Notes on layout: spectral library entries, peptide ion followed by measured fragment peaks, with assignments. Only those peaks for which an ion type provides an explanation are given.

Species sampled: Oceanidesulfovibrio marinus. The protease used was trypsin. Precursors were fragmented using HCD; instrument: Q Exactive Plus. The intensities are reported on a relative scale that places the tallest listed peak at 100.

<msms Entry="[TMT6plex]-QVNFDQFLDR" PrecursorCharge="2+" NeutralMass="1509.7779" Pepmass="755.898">
<x>112.0871 120.0810 158.0921 175.1189 230.1701 244.0925 273.1196 290.1454 330.2341 358.2282 386.2008 457.2960 550.2977 571.3406 660.3466 661.3315 678.3560 690.4116 718.4077 746.8859 747.3849 793.3809 833.4349 940.4489 961.4961 1054.4938 1108.5579 1153.5635 1336.6703</x>
<rel_int>4 27 6 100 64 9 11 6 15 46 3 20 4 13 9 9 46 4 11 4 22 4 51 4 19 10 9 15 17</rel_int>
<label>"imm R-NH3" "imm F" "y1-NH3" "y1" "whole tag" "DQ internal" "y2-NH3" "y2" "a1" "b1" "y3-NH3" "b2" "y4" "b3" "y5-H2O" "y5-NH3" "y5" "a4" "b4" "parent-H2O^2" "parent-NH3^2" "y6" "b5" "y7" "b6" "y8" "b7" "y9" "b9"</label>
</msms>
Confidence: 0.99

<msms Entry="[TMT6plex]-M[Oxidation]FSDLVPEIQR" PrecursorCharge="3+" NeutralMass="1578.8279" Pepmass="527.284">
<x>120.0809 175.1188 199.1074 227.1022 230.1698 242.1491 286.1508 303.1770 312.6769 321.6815 340.1863 377.2045 399.2348 416.2608 463.2178 524.2707 545.3035 625.3297 642.3562 662.3340 726.3322 741.4249 775.4175 811.4215 839.4166 874.4843 938.4852</x>
<rel_int>8 14 11 15 11 3 4 4 2 49 4 4 2 21 3 4 16 4 100 22 50 3 14 2 35 5 4</rel_int>
<label>"imm F" "y1" "PE-CO internal" "PE internal" "whole tag" "IQ internal" "y2-NH3" "y2" "y5-H2O^2" "y5^2" "PEI internal" "b1" "y3-NH3" "y3" "FSDL internal" "b2" "y4" "y5-NH3" "y5" "b4-CH4SO" "b4" "y6" "b5-CH4SO" "a5" "b5" "b6-CH4SO" "b6"</label>
</msms>
Confidence: 0.99

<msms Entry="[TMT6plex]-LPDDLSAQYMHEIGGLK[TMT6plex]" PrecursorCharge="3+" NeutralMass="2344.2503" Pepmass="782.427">
<x>101.0713 104.0532 110.0716 136.0757 200.1027 230.1701 241.1115 249.0981 267.1083 269.1064 287.1348 315.2588 343.2538 376.2753 398.1489 489.3598 491.7977 546.3809 555.3337 557.3177 603.4025 670.3608 716.4866 750.8716 776.4226 815.3931 827.5186 838.4557 845.5294 852.4659 870.4767 871.9356 941.5140 982.5884 1002.0093 1069.5721 1113.6284 1232.6364 1276.6906 1363.6752</x>
<rel_int>5 6 69 35 8 43 5 5 17 7 7 18 50 32 7 10 28 23 12 6 100 23 77 23 7 48 6 5 44 7 11 10 12 27 16 27 9 17 5 25</rel_int>
<label>"imm Q" "imm M" "imm H" "imm Y" "AQ internal" "whole tag" "MH-CO internal" "HE-H2O internal" "HE internal" "MH internal" "SAQ internal" "a1" "b1" "y1" "MHE internal" "y2" "y7^2" "y3" "b3" "y8^2" "y4" "b4" "y5" "b11^2" "parent-H2O^3" "b12^2" "y6-H2O" "y13^2" "y6" "b6-H2O" "b6" "b13^2" "b7" "y7" "y16^2" "b8" "y8" "b9" "y9" "b10"</label>
</msms>
Confidence: 0.99

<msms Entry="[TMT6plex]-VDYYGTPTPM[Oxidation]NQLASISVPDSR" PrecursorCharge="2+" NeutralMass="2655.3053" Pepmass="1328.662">
<x>158.0928 175.1186 230.1696 245.1246 262.1504 301.2424 329.2376 377.1818 444.2645 457.2019 474.2299 573.2970 579.3360 607.3281 660.3305 742.3978 770.3902 773.4159 827.4139 860.4471 900.4671 910.4500 928.4617 931.4821 1044.5638 1098.5703 1126.5629 1296.6614 1306.6456 1319.6527 1466.7517 1530.7628 1664.8525 1728.8580 1822.9222 1883.8959 1886.9159 2119.0759 2165.0833 2183.0659 2213.0427 2395.1655</x>
<rel_int>2 4 8 2 62 5 8 1 30 4 35 6 3 12 15 5 11 3 8 6 6 4 21 5 2 2 9 100 2 7 5 5 7 9 3 1 2 3 2 3 2 3</rel_int>
<label>"y1-NH3" "y1" "whole tag" "y2-NH3" "y2" "a1" "b1" "y3" "b2" "y4-NH3" "y4" "y5" "a3" "b3" "y6" "a4" "b4" "y7" "b5" "y8" "a6" "b6-H2O" "b6" "y9" "y10" "a8" "b8" "parent-CH4SO^2" "b10-CH4SO" "parent-H2O^2" "y14-CH4SO" "y14" "y16-CH4SO" "y16" "y18-CH4SO" "b15" "y18" "b18-CH4SO" "b18-H2O" "b18" "y20" "b20"</label>
</msms>
Confidence: 0.99